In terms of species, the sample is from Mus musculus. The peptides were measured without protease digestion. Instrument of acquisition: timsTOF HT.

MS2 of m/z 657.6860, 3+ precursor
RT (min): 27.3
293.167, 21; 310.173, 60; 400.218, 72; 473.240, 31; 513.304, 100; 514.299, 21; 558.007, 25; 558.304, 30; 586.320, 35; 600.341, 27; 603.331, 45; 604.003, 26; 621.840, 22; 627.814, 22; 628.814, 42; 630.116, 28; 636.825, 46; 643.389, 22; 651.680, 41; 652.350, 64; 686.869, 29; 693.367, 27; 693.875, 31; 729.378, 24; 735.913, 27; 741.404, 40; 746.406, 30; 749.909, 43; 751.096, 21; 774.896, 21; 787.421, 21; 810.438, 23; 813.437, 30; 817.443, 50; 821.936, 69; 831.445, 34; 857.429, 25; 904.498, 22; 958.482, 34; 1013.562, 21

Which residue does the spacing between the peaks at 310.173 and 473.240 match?
The spacing comes out at 163.067. That corresponds to tyrosine (Y), residue mass 163.063.

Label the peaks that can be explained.
mz,ion
310.173,y2
473.240,y3
586.320,y4
1013.562,y8
621.840,y10^2+
821.936,y14^2+
400.218,b4
513.304,b5
600.341,b6
729.378,b7
857.429,b8
958.482,b9
636.825,b12^2+
693.367,b13^2+
749.909,b14^2+
831.445,b15^2+
810.438,y6-H2O
627.814,b12-H2O^2+
741.404,b14-NH3^2+
651.680,p-H2O^3+
693.875,b13^2+ 13C

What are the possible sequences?
[+42.0106]-SAKAISEQTGKELLYKY
Confidence: 0.99
Other possibilities: none

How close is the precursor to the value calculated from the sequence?
The error is +0.1 ppm relative to the theoretical m/z of 657.6860.

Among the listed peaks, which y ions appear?
y2, y3, y4, y8, y10 and y14.

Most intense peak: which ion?
m/z: 513.304 | Ion: b5 | Description: the first 5 residues (SAKAI), charge 1+

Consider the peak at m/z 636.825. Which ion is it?
m/z 636.825 is assigned as b12^2+, that is, the first 12 residues (SAKAISEQTGKE), charge 2+.